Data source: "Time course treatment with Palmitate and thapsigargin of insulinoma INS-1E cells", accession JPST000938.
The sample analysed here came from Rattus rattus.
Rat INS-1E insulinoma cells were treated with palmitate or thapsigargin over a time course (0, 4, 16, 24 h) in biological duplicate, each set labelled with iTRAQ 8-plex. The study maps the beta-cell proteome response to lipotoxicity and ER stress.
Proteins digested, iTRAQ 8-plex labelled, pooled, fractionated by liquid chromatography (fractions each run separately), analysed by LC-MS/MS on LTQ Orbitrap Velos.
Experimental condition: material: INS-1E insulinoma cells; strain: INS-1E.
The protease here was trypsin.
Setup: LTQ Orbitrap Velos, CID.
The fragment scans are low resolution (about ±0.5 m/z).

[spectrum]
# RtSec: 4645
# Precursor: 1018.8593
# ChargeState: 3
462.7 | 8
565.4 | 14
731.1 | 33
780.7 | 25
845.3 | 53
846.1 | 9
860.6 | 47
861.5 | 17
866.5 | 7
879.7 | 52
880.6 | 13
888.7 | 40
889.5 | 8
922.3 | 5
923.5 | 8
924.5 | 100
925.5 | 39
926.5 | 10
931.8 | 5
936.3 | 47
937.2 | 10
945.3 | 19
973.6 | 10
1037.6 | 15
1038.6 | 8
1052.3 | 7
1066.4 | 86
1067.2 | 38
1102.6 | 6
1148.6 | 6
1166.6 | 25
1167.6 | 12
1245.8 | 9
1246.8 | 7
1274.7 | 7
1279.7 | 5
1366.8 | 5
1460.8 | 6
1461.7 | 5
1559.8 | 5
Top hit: [+304.2054]-IREYFGGFGEVESIELPM[+15.9949]DNK[+304.2054]
Posterior probability: 0.99
Mods: an iTRAQ 8-plex tag on the N-terminus, oxidation on M18 and an iTRAQ 8-plex tag on K21
Calculated monoisotopic mass: 3053.5629 Da
Precursor error: -2.2 ppm
Cleavages seen: 10 of 20
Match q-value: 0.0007
Order taken from the database: I1-Y4, F5-F8, G9-E10, P17-D19, N20-K21
Assigned peaks: {"y5^2": 462.7, "y2": 565.4, "b10^2": 731.1, "b11^2": 780.7, "b12^2": 845.3, "b4": 866.5, "b13-18^2 or y20^3": 879.7, "b13^2": 888.7, "y5": 924.5, "y5 iso1": 925.5, "b14-18^2": 936.3, "b14^2": 945.3, "y6": 1037.6, "y6 iso1": 1038.6, "b16^2": 1066.4, "y7-18": 1148.6, "y7": 1166.6, "y7 iso1": 1167.6, "b19^2": 1245.8, "b8": 1274.7, "y8": 1279.7, "y9": 1366.8, "b10": 1460.8, "b10 iso1": 1461.7, "b11": 1559.8}